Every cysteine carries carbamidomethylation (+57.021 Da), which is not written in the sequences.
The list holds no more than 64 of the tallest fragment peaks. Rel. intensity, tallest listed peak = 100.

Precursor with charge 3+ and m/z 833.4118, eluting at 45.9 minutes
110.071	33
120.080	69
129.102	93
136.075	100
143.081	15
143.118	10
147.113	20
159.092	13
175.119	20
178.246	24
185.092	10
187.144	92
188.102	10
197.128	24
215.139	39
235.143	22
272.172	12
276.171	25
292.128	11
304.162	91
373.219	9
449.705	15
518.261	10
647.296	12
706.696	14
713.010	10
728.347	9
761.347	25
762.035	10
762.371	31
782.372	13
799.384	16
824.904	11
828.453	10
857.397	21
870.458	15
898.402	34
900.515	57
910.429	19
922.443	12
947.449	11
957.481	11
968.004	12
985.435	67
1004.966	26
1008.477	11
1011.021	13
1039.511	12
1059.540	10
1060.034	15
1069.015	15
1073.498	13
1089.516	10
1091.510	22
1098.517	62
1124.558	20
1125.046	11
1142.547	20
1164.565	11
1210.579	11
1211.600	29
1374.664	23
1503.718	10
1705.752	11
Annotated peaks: {"y1": 175.119, "y2": 304.162, "y4": 518.261, "y5": 647.296, "y6": 761.347, "y7": 898.402, "y7^2": 449.705, "y8": 985.435, "y9": 1098.517, "y10": 1211.600, "y11": 1374.664, "y15^2": 947.449, "y16^2": 1004.966, "y17^2": 1069.015, "y17^3": 713.010, "y18^2": 1142.547, "y18^3": 762.035, "b2": 215.139, "b9": 1124.558, "b2-H2O": 197.128, "b18-NH3^2": 1089.516, "a2": 187.144, "int. FK": 276.171, "int. YQ": 292.128, "Imm-H": 110.071, "Imm-F": 120.080, "Imm-Y": 136.075}
Interpretation: TIFKDDLYQYLLSHNEVDER
Chance of being right: 99%
Modified residues: none
Elemental formula: C112H168N28O37
Mass error: +0.4 ppm
Explained intensity: 59%
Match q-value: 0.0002
Peptide ends: one end was not made by the enzyme
Residues the ladder does not order: T1-I2, D6-Q9, V17-D18

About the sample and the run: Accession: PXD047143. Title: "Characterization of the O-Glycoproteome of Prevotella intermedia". The biological source of the sample is Prevotella intermedia ATCC 25611 = DSM 20706. Recorded for this sample: strain: ATCC 25611. The peptides come from proteins digested with trypsin. The measurements were made on Orbitrap Fusion Lumos.